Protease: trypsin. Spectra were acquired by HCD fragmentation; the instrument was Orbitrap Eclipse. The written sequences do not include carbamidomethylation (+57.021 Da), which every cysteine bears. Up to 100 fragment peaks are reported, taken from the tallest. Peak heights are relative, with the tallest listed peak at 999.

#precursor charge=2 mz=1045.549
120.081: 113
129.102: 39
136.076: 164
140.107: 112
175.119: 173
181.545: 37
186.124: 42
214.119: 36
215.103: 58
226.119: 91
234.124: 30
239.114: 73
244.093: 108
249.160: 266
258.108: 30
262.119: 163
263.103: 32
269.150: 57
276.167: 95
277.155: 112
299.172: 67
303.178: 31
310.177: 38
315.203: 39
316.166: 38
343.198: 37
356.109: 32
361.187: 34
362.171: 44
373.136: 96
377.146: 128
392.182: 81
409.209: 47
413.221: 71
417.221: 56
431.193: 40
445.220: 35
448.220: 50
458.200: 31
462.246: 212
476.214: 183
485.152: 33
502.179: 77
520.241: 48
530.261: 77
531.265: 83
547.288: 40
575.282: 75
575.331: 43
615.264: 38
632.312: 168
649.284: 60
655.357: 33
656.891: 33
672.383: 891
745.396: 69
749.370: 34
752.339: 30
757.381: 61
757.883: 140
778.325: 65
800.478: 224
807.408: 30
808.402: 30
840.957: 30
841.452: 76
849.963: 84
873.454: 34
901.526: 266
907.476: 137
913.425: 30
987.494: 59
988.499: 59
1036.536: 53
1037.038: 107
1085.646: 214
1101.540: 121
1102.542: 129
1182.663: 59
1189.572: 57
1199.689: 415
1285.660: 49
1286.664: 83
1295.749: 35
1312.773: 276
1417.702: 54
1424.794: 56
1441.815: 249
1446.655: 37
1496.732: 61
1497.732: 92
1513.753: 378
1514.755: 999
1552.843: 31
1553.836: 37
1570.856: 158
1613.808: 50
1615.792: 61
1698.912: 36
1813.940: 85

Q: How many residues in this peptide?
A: It contains 16 residues.

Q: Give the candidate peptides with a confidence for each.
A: YIDQEELNK[+56.0262]TKPIWTR
Confidence in the match: 90%

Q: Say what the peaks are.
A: 136.076 is immonium Y; 175.119 is y1+; 244.093 is internal DQ; 249.160 is a2+; 258.108 is internal QE; 276.167 is y2+; 277.155 is b2+; 299.172 is internal NK[+56.0262]; 373.136 is internal DQE; 392.182 is b3+; 445.220 is y3-NH3+; 462.246 is y3+; 502.179 is internal DQEE; 520.241 is b4+; 575.331 is y4+; 649.284 is b5+; 655.357 is y5-NH3+; 656.891 is y10++; 672.383 is y5+; 778.325 is b6+; 800.478 is y6+; 840.957 is y13-H2O++; 841.452 is y13-NH3++; 849.963 is y13++; 901.526 is y7+; 907.476 is y14++; 1036.536 is precursor-H2O++; 1037.038 is precursor-NH3++; 1085.646 is y8+; 1182.663 is y9-NH3+; 1189.572 is b9+; 1199.689 is y9+; 1295.749 is y10-NH3+; 1312.773 is y10+; 1424.794 is y11-NH3+; 1441.815 is y11+; 1552.843 is y12-H2O+; 1553.836 is y12-NH3+; 1570.856 is y12+; 1698.912 is y13+; 1813.940 is y14+

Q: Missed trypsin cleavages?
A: The peptide contains none.